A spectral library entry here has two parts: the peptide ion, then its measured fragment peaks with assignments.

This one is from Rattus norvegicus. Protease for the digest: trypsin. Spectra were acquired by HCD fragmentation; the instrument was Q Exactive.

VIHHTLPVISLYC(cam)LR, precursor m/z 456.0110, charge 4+
143.117 <17.5%>
147.113 <32.7%>
156.115 <16.6%>
166.062 <24.9%>
169.133 <46.8%> internal PV-CO
173.129 <37.8%> internal IS-CO
175.119 <70.3%> y1
185.165 <53.0%> a2
187.071 <24.1%>
197.129 <22.1%> internal PV
199.180 <17.4%>
201.124 <23.6%> internal IS
203.139 <24.8%>
212.891 <23.3%>
213.160 <22.6%> b2
227.175 <16.4%>
237.134 <30.8%>
246.156 <14.3%>
272.173 <13.6%>
281.089 <17.4%>
288.202 <38.6%> y2
300.806 <32.3%>
366.175 <18.1%>
385.259 <18.7%>
438.248 <24.7%>
448.232 <87.2%> y3
479.258 <28.7%>
588.317 <21.3%> b5
594.279 <20.7%> y4-NH3
611.296 <100.0%> y4
665.327 <33.0%>
676.344 <37.9%>
683.398 <23.7%> b6-H2O
701.408 <51.5%> b6
724.377 <31.7%> y5
779.402 <36.1%>
811.413 <23.1%> y6
897.518 <34.3%> b8
898.543 <19.8%>
955.494 <23.6%>
Confidence in the match: 99%

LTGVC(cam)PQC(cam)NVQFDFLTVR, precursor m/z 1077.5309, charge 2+
175.120 <15.2%> y1
197.129 <7.1%> b2-H2O
215.140 <10.4%> b2
226.120 <7.7%>
242.078 <4.2%>
243.135 <6.5%>
254.150 <15.3%> b3-H2O
258.147 <6.0%> internal TGV
272.161 <6.0%> b3
274.186 <6.2%> y2
276.135 <12.2%>
287.173 <5.4%>
300.808 <12.6%>
317.128 <7.4%> internal GVC(cam)
327.168 <6.4%>
335.148 <35.2%>
340.134 <10.0%>
343.235 <19.8%> a4
351.171 <7.7%>
355.163 <5.6%>
358.141 <21.1%>
371.230 <10.5%> b4
375.235 <10.8%> y3
386.148 <10.7%> internal C(cam)PQ
387.163 <6.1%>
388.258 <4.4%>
418.176 <6.6%> internal TGVC(cam)
424.178 <4.5%>
452.182 <6.9%>
457.217 <5.2%>
459.219 <4.3%>
466.197 <4.6%>
470.191 <7.4%>
487.185 <42.5%>
488.319 <6.0%> y4
500.191 <4.7%> internal PQC(cam)N
503.264 <7.3%> a5
531.259 <7.8%> b5
542.256 <6.9%>
549.242 <5.9%>
579.280 <7.0%>
599.253 <7.5%>
601.230 <6.4%>
634.249 <18.3%>
635.266 <6.2%>
635.387 <22.7%> y5
636.399 <4.1%>
685.325 <6.3%>
708.320 <8.1%>
750.410 <14.7%> y6
759.286 <4.2%>
762.310 <7.8%>
804.405 <4.2%>
812.407 <16.3%> y13++
812.896 <5.9%>
827.334 <5.3%>
861.376 <11.8%>
889.391 <4.2%>
889.807 <4.4%>
892.428 <9.1%> y14++
897.482 <17.8%> y7
910.411 <4.9%>
953.474 <4.5%>
971.490 <38.5%>
974.465 <4.9%>
1017.473 <4.9%>
1020.497 <4.3%>
1021.434 <10.9%>
1025.541 <29.6%> y8
1035.489 <64.9%>
1036.472 <4.2%>
1037.505 <5.2%>
1070.556 <8.6%>
1079.449 <4.7%>
1120.497 <7.8%>
1124.614 <10.5%> y9
1134.550 <12.0%>
1146.490 <4.8%>
1179.479 <31.7%>
1198.622 <5.9%>
1238.646 <18.9%> y10
1262.602 <6.9%>
1292.561 <25.5%>
1347.581 <5.7%>
1373.633 <4.5%>
1391.633 <14.7%>
1398.690 <27.2%> y11
1399.666 <11.1%>
1418.623 <5.1%>
1473.746 <8.1%>
1474.708 <4.8%>
1519.674 <11.5%> b13
1526.718 <6.6%> y12
1537.716 <13.4%>
1604.753 <5.1%>
1606.764 <6.2%> y13-NH3
1623.793 <100.0%> y13
1668.783 <9.0%>
1716.868 <4.8%>
1783.810 <21.4%> y14
Confidence in the match: 99%

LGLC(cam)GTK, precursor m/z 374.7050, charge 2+
143.118 <54.6%> a2
147.113 <32.1%> y1
158.091 <4.3%>
159.091 <3.6%>
171.113 <45.1%> b2
173.129 <5.1%>
173.788 <4.7%>
175.119 <25.8%>
180.101 <9.5%>
195.091 <5.3%>
201.123 <8.6%>
212.441 <10.2%>
240.135 <5.3%>
248.160 <7.3%> y2
251.150 <4.8%>
266.161 <10.7%>
284.171 <12.7%>
292.141 <10.2%>
300.806 <12.0%>
305.181 <12.6%> y3
318.148 <4.1%>
319.108 <5.0%> internal C(cam)GT
319.151 <5.0%>
383.803 <3.8%>
405.223 <6.1%>
447.203 <4.1%> y4-H2O
465.212 <34.3%> y4
466.209 <6.3%>
473.249 <7.2%>
543.279 <5.1%>
578.295 <23.3%> y5
617.305 <5.0%> y6-H2O
635.317 <100.0%> y6
688.386 <15.4%>
689.388 <17.8%>
709.294 <4.9%>
Confidence in the match: 99%

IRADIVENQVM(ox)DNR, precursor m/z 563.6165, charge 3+
143.118 <35.8%>
147.113 <36.3%>
158.092 <20.9%> y1-NH3
166.086 <20.7%>
169.134 <7.1%>
171.113 <29.9%>
173.056 <7.8%>
173.129 <38.4%>
175.119 <100.0%> y1
182.045 <10.0%>
185.164 <12.1%>
199.180 <8.9%>
201.124 <40.9%>
204.134 <8.1%>
212.358 <12.4%>
215.138 <12.1%>
217.135 <8.0%>
225.098 <7.4%>
226.083 <17.9%>
229.118 <11.9%>
233.165 <25.2%>
234.124 <16.2%>
243.109 <9.0%>
244.093 <7.9%>
244.165 <8.5%>
258.145 <7.8%>
261.159 <17.8%>
262.118 <7.0%>
271.176 <20.6%>
272.135 <6.8%> y2-NH3
276.134 <9.4%>
277.118 <10.8%>
277.153 <6.7%>
286.139 <45.0%>
287.098 <16.6%>
289.162 <52.9%> y2
294.181 <11.7%>
300.779 <7.0%>
300.813 <12.6%>
318.178 <18.2%>
337.116 <8.4%>
338.186 <7.0%>
371.134 <11.7%>
389.145 <6.5%>
390.207 <18.8%>
402.197 <7.5%>
404.190 <9.9%> y3
406.168 <10.7%>
409.176 <6.3%>
419.223 <19.4%>
421.239 <6.9%>
432.253 <7.9%>
435.269 <17.6%>
439.220 <6.5%>
454.191 <12.3%>
456.258 <47.4%> b4
478.256 <7.2%>
487.227 <37.1%> y4-CH4SO
502.231 <15.4%>
503.296 <27.1%>
541.307 <31.5%>
545.315 <22.2%>
546.307 <44.4%>
547.280 <8.5%>
551.222 <48.1%> y4
569.342 <71.0%> b5
582.291 <63.7%>
586.295 <23.9%> y5-CH4SO
623.314 <9.1%>
640.355 <21.5%>
641.342 <11.5%>
650.292 <30.7%> y5
652.296 <10.5%>
668.406 <57.9%> b6
695.374 <44.3%>
697.321 <8.6%>
703.370 <8.0%>
727.382 <69.6%>
735.383 <10.8%>
761.327 <7.7%> y6-NH3
769.454 <9.8%> a7
778.343 <7.8%> y6
780.375 <8.5%>
797.450 <48.4%> b7
810.583 <7.0%>
811.394 <8.0%>
812.411 <6.8%>
834.437 <18.4%>
840.460 <13.8%>
842.437 <12.2%>
850.391 <6.8%>
866.445 <8.1%>
867.397 <29.6%>
892.398 <8.1%> y7
902.500 <6.5%>
911.491 <10.6%> b8
927.531 <8.3%>
955.496 <20.5%>
1039.556 <9.8%> b9
1040.542 <7.5%>
Confidence in the match: 99%

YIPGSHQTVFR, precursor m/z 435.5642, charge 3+
143.118 <34.9%>
147.076 <11.5%>
147.112 <30.0%>
155.081 <28.8%>
158.092 <8.2%> y1-NH3
169.133 <4.2%>
171.113 <20.8%>
171.149 <42.8%>
173.129 <10.0%>
175.072 <6.1%>
175.119 <44.1%> y1
181.109 <4.0%>
185.129 <3.7%>
197.104 <5.3%>
197.128 <4.7%>
199.145 <10.3%>
201.124 <9.0%>
202.053 <41.5%>
207.088 <3.6%>
208.073 <3.5%>
209.103 <3.6%>
210.949 <3.6%>
219.080 <48.2%>
225.099 <14.5%>
229.118 <3.7%>
231.113 <3.9%>
233.132 <7.4%>
233.165 <6.2%>
242.114 <4.5%> internal PGS
249.160 <86.9%> a2
254.123 <3.9%>
255.147 <5.1%>
260.197 <3.3%>
261.128 <4.7%>
262.151 <37.6%>
268.167 <4.1%> internal IPG
272.172 <5.5%>
277.157 <5.1%> b2
294.181 <6.6%>
296.135 <4.0%>
298.141 <4.8%>
300.784 <3.8%>
300.816 <4.8%>
305.161 <4.4%> y2-NH3
322.188 <12.7%> y2
332.164 <3.4%>
333.168 <4.4%>
335.149 <7.8%>
343.846 <3.9%>
351.171 <4.6%>
351.209 <8.1%>
364.163 <4.0%>
365.179 <4.5%>
366.142 <9.7%>
368.203 <5.6%>
371.235 <3.7%>
377.180 <9.4%>
379.172 <8.7%> internal PGSH
394.215 <6.1%> y6++
403.724 <19.3%>
406.143 <5.1%>
421.255 <7.4%> y3
448.234 <7.2%>
452.251 <11.6%>
458.217 <3.6%>
466.241 <10.5%> y8++
472.288 <19.5%>
478.265 <4.7%>
490.262 <9.6%>
501.273 <4.3%>
506.261 <7.0%> y9-NH3++
513.270 <4.6%>
514.767 <24.5%> y9++
522.306 <22.1%> y4
539.283 <49.7%>
555.287 <3.4%>
583.304 <4.3%>
586.331 <4.0%>
589.324 <5.1%>
600.336 <5.1%>
601.331 <21.0%>
632.345 <5.6%> y5-H2O
633.341 <6.2%> y5-NH3
634.355 <5.6%>
650.362 <23.7%> y5
652.366 <100.0%>
660.337 <4.9%>
662.343 <3.8%>
671.373 <55.6%>
700.398 <33.2%>
720.370 <7.8%>
735.406 <4.8%>
758.406 <8.0%>
770.436 <11.4%>
787.418 <9.0%> y6
791.407 <17.2%>
799.402 <5.2%>
874.452 <4.1%> y7
875.467 <4.9%>
931.478 <15.3%> y8
Confidence in the match: 99%